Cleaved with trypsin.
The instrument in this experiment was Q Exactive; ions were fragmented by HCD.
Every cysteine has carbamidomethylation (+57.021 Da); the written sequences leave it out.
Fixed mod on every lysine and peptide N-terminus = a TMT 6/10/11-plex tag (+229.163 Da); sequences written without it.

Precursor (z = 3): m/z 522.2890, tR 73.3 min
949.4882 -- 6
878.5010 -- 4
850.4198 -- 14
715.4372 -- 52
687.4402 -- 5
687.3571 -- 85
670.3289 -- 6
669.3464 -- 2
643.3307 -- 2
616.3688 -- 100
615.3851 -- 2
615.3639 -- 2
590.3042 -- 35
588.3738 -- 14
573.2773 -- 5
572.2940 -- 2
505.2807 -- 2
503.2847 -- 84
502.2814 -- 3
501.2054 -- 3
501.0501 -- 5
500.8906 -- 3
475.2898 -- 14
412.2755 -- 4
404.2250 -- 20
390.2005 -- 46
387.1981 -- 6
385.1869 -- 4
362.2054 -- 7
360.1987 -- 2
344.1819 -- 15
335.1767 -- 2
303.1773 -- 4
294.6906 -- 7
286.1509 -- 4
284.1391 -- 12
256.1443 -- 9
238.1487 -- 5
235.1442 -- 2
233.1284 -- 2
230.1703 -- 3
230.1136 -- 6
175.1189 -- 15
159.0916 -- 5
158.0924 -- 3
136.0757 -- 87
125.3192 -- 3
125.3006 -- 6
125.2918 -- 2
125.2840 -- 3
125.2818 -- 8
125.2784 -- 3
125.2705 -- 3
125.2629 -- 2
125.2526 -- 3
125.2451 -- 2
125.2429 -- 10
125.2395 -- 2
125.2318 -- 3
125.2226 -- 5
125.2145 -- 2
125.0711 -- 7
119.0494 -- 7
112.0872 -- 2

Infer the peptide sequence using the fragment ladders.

Precursor neutral mass is 1563.845 Da (m/z 522.2890, charge state 3+).

The y series is read from the C-terminus and starts from water plus a proton (19.018):
y1 175.1189: +156.1011 = R
y2 303.1773: +128.0584 = Q
y3 404.2250: +101.0477 = T
y4 590.3042: +186.0792 = W
y5 687.3571: +97.0529 = P
y6 850.4198: +163.0627 = Y
y7 949.4882: +99.0684 = V
From: last y ion; to: whole peptide (MH+); difference: 615.36 = a stretch that the mass alone does not identify

b series, read from the N-terminus, starting from a proton (1.007):
b1 390.2005: +389.1932 = C(+57.02) with the terminal +229.16
b2 503.2847: +113.0842 = L/I
b3 616.3688: +113.0841 = L/I
b4 715.4372: +99.0684 = V
b5 878.5010: +163.0638 = Y

The match is CLIVYPWTQR (calculated mass 1563.843 Da). The steps do not tell L from I, so the letters chosen there are not shown by the ladders.

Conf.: 99%
Peak annotations:
- 175.1189: y1
- 303.1773: y2
- 404.2250: y3
- 590.3042: y4
- 687.3571: y5
- 344.1819: y5^2+
- 850.4198: y6
- 949.4882: y7
- 390.2005: b1
- 503.2847: b2
- 616.3688: b3
- 715.4372: b4
- 878.5010: b5
- 158.0924: y1-NH3
- 286.1509: y2-NH3
- 387.1981: y3-NH3
- 572.2940: y4-H2O
- 573.2773: y4-NH3
- 669.3464: y5-H2O
- 670.3289: y5-NH3
- 335.1767: y5-H2O^2+
- 362.2054: a1
- 475.2898: a2
- 588.3738: a3
- 687.4402: a4
- 230.1136: int. TQ
- 256.1443: int. PW-CO
- 284.1391: int. PW
- 385.1869: int. PWT
- 112.0872: imm. R-NH3
- 136.0757: imm. Y
- 159.0916: imm. W
- 230.1703: cleaved tag